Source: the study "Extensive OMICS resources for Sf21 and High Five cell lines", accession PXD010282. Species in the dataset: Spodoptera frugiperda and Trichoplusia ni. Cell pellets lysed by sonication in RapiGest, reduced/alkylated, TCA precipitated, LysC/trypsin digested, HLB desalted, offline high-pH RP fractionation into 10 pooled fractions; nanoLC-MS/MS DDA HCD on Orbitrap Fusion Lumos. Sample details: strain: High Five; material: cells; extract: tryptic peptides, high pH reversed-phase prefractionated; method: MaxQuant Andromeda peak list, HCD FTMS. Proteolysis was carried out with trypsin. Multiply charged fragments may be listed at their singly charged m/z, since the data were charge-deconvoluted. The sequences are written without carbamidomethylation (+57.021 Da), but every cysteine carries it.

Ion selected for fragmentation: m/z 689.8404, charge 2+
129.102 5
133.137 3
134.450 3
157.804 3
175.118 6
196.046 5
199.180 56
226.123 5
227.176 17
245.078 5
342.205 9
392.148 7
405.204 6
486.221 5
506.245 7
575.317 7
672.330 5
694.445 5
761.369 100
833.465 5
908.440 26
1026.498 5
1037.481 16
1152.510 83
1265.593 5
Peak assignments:
129.102,y1-H2O
199.180,a2
227.176,b2
245.078,int(DE)
342.205,b3
392.148,int(DEF)
405.204,y3
486.221,int(PSATE)
506.245,y4
761.369,y7
908.440,y8
1037.481,y9
1152.510,y10
1265.593,y11
Possible peptides: {"IIDEFPSATEEK": 0.99}
Elemental formula: C61H95N13O23
Calculated monoisotopic mass: 1377.6664 Da
Share of listed intensity explained: 87%
Bond coverage: 7 of 11
Protein match: Eukaryotic translation initiation factor 2D (LOC113502877, A0A7E5WI95)
Protein positions: 26-37
Taxon: Trichoplusia ni
Neutral mass: 1377.666 Da
Order not fixed by the main ion series: P6-A8, E10-K12